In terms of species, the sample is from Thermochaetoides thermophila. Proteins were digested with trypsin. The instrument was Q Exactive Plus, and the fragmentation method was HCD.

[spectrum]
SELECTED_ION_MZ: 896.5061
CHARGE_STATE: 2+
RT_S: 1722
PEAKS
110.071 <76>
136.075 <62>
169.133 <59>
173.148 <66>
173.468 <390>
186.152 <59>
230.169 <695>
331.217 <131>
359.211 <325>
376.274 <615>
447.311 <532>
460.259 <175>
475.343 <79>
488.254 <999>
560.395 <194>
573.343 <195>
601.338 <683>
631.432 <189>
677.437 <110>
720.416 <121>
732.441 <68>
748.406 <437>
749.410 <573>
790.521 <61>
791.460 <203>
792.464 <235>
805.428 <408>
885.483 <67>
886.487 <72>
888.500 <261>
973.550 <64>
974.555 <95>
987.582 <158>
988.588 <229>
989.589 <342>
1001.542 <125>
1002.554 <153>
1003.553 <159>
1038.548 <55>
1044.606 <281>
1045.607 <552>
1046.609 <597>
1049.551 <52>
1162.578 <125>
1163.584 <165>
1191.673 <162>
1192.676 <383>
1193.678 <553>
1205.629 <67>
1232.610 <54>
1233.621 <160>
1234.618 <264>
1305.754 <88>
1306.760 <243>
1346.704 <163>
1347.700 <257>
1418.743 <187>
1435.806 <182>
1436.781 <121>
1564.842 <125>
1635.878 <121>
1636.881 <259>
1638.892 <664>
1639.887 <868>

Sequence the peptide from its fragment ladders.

Precursor m/z = 896.5061, charge = 2+, neutral mass = 1790.998 Da.

y series, read from the C-terminus, starting from water plus a proton (19.018):
y1 376.274: +357.256 = K(+229.16)
y2 447.311: +71.037 = A
y3 560.395: +113.084 = L/I
y4 631.432: +71.037 = A
y5 791.460: +160.028 = C(+57.02)
y7 987.582: +196.122 = tentatively P + V, order unknown
y8 1044.606: +57.024 = G
y9 1191.673: +147.067 = F
Remaining mass between the last y ion and MH+: 600.33 = residues left unassigned

The b series is read from the N-terminus and starts from a proton (1.007):
b1 359.211: +358.204 = E with the terminal +229.16
b2 488.254: +129.043 = E
b3 601.338: +113.084 = L/I
b4 748.406: +147.068 = F
b5 805.428: +57.022 = G
b7 1001.542: +196.114 = tentatively P + V, order unknown
b9 1232.610: +231.068 = tentatively A + C(+57.02), order unknown
From the final b ion to the whole peptide (MH+ minus water): 541.38 = residues left unassigned

Putting the steps together: [TMT6plex]-EELFG<gap 196.114>C[Carbamidomethyl]ALAK[TMT6plex]. This is not a full sequence. L is written for L/I.

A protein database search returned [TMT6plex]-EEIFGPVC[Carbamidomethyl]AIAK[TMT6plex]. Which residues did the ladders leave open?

PV accounts for the 196.114 gap (calc. 196.121).
Its calculated mass is 1791.001 Da, and the precursor gives 1790.998.

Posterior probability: 99%
Identified fragments: 376.27 -> y1, 447.31 -> y2, 560.40 -> y3, 631.43 -> y4, 791.46 -> y5, 987.58 -> y7, 1044.61 -> y8, 1191.67 -> y9, 359.21 -> b1, 488.25 -> b2, 601.34 -> b3, 748.41 -> b4, 805.43 -> b5, 1001.54 -> b7, 1232.61 -> b9, 331.22 -> a1, 460.26 -> a2, 573.34 -> a3, 973.55 -> a7, 230.17 -> cleaved tag, 1002.55 -> b7+i, 1003.55 -> b7+2i